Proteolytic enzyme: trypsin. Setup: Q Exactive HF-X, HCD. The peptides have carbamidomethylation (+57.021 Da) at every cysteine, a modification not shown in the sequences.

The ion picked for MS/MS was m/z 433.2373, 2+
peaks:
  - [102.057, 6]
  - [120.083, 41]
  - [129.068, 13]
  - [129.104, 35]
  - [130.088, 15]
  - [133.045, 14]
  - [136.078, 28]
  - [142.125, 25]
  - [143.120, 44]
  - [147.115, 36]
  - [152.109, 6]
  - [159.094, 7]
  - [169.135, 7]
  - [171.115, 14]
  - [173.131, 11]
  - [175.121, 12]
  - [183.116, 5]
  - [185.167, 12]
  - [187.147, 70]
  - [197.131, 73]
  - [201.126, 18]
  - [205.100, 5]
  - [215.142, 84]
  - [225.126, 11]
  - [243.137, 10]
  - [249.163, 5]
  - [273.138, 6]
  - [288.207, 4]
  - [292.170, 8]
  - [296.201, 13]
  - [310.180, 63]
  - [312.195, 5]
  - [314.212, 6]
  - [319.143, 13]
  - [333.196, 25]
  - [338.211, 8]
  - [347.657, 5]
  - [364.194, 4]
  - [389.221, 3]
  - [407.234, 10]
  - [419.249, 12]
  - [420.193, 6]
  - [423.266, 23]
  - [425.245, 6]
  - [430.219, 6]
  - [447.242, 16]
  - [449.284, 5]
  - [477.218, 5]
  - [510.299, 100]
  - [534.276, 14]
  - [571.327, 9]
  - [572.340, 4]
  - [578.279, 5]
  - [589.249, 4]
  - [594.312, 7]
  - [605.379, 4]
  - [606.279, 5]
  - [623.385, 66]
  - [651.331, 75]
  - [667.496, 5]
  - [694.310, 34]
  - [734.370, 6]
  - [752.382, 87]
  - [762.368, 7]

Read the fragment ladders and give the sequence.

The 2+ precursor at m/z 433.2373 corresponds to a neutral mass of 864.460 Da.

The y-ion series, read from the C-terminus, with a start of 19.018 (water plus a proton):
y1 147.115: +128.097 = K
y2 333.196: +186.081 = W
y3 447.242: +114.046 = N
y4 594.312: +147.070 = F
y5 651.331: +57.019 = G
y6 752.382: +101.051 = T
The whole peptide (MH+) lies 113.09 above the last y ion, matching L/I

Peptide match ITGFNWK; calc. mass 864.449 Da. Note that the steps do not separate L from I.

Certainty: 0.99
Fragment matches: y6 = 752.382, b2 = 215.142, y5 = 651.331, b2-H2O = 197.131, a2 = 187.147, imm. F = 120.083, y1 = 147.115, y1-H2O = 129.104, y2 = 333.196, y3 = 447.242, y1-NH3 = 130.088, int GFN = 319.143, y4 = 594.312, imm. W = 159.094, y3-NH3 = 430.219, int TGFN = 420.193, y6-H2O = 734.370, int GF = 205.100